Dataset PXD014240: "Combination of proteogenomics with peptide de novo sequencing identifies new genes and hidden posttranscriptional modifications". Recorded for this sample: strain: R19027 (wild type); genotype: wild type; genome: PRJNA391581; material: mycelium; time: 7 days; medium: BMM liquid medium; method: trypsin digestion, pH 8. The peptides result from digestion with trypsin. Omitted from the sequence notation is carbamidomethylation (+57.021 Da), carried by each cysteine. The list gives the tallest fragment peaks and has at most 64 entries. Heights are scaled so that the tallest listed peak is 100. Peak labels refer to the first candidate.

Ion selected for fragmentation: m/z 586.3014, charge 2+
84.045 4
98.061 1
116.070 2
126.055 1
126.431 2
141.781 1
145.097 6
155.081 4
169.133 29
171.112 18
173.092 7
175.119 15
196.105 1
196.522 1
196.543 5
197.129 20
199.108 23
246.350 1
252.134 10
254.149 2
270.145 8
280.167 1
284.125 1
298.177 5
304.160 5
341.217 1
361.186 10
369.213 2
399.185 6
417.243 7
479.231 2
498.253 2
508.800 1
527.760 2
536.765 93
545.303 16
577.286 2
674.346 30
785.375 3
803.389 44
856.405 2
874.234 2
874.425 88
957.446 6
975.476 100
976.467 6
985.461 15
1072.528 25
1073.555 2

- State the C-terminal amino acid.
  Arginine (R).

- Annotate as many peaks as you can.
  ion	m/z
y1	175.119
y2	304.160
y3	417.243
y4	545.303
y5	674.346
y6	803.389
y7	874.425
y8	975.476
y9	1072.528
y9++	536.765
b2	197.129
b3	298.177
b4	369.213
b5	498.253
y6-H2O	785.375
y7-H2O	856.405
y8-H2O++	479.231
y9-H2O++	527.760
b3-H2O	280.167
a2	169.133
a4	341.217
internal TA-CO	145.097
internal TA-H2O	155.081
internal PT-CO	171.112
internal TA	173.092
internal PT	199.108
internal PTA-H2O	252.134
internal PTA	270.145
internal PTAE	399.185
E-H2O immonium	84.045

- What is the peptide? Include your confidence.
  VPTAEEQLER
Certainty: near certain, 99%
Also possible: -

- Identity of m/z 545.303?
  It is y4 at m/z 545.303: the last 4 residues (QLER), charge 1+.

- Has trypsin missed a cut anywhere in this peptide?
  There are none.

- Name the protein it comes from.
  Glycerophosphocholine acyltransferase 1 (SMACR_04014, A0A8S8ZKQ5), residues 149 to 158.

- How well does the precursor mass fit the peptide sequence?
  The calculated m/z equals 586.3013; accordingly, the error equals +0.2 ppm.